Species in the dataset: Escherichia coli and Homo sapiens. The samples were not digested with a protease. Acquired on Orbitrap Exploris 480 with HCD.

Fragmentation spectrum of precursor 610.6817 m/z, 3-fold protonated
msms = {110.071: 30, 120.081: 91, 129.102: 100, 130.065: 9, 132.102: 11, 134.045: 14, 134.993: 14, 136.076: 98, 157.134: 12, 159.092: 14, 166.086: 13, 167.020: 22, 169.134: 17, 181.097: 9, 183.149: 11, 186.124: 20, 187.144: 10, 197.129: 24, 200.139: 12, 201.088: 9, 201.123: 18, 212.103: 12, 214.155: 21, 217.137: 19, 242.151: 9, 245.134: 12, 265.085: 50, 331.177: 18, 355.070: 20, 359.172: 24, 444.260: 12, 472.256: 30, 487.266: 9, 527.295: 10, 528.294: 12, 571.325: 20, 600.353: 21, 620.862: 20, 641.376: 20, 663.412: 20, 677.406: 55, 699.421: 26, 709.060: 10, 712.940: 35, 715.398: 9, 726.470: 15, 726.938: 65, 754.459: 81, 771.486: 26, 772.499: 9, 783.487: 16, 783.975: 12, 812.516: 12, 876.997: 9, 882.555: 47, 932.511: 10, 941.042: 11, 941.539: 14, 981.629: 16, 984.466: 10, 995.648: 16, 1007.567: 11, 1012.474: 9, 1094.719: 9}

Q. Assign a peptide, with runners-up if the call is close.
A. RNLGSLLKPGGFLVIMD, 99%

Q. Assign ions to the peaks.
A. 120.08 (F immonium); 754.46 (b7); 726.94 (b14^2+); 677.41 (b13^2+); 265.09 (y2); 882.56 (b8); 472.26 (internal-PGGFL); 359.17 (internal-PGGF); 571.33 (internal-PGGFLV); 641.38 (b6); 620.86 (b12^2+); 783.49 (b15^2+); 134.05 (y1); 212.10 (internal-PGG); 528.29 (b5); 715.40 (y14-NH3^2+)

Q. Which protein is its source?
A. Nicotinamide N-methyltransferase (NNMT, P40261, Homo sapiens), residues 181 to 197.

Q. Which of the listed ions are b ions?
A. b5, b6, b7, b8, b12, b13, b14 and b15.

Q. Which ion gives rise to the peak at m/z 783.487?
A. m/z 783.487: b15^2+, the first 15 residues (RNLGSLLKPGGFLVI), charge 2+.

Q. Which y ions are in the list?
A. y1 and y2.